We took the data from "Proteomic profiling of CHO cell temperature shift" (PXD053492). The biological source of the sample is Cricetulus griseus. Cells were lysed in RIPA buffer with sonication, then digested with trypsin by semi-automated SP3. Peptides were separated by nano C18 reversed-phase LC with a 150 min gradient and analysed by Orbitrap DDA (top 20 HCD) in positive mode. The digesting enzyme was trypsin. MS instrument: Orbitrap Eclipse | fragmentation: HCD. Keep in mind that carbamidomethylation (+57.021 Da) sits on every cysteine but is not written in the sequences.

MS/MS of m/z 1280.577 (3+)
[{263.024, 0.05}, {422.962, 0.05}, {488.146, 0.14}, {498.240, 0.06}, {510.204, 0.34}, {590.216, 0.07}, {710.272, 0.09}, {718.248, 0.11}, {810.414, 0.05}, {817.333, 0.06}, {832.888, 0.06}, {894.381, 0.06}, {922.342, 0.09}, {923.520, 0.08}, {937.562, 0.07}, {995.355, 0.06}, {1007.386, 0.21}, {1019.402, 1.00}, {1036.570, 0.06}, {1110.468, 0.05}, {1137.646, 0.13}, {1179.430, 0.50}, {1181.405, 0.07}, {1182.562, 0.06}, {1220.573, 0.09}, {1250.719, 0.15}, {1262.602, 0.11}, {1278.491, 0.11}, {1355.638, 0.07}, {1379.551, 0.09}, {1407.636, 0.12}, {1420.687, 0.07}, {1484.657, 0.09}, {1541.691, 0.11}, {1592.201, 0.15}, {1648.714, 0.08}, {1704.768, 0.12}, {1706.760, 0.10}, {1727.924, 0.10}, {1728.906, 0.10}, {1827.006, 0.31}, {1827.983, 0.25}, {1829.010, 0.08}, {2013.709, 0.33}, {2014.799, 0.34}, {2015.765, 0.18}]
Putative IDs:
  VKAPLSLLDAEIFQSDVPCDDFTVCPPDNTCCR (prob. 0.90)
Modified residues: only the fixed ones
Elemental formula: C163H255N43O56S4
Explained intensity: 51%
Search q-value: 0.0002
Protein: Progranulin (Grn, A0A8C2QF35)
Residues: 362-394
Taxon: Cricetulus griseus
Measured neutral mass: 3838.709 Da
Ion assignments: 488.146 int PCDD, 510.204 y8^2, 590.216 y9^2, 710.272 y5, 922.342 y7, 937.562 b9, 1007.386 y16^2, 1019.402 y8, 1137.646 b11, 1179.430 y9, 1250.719 b12, 1278.491 y10, 1379.551 y11, 1727.924 b16, 1827.006 b17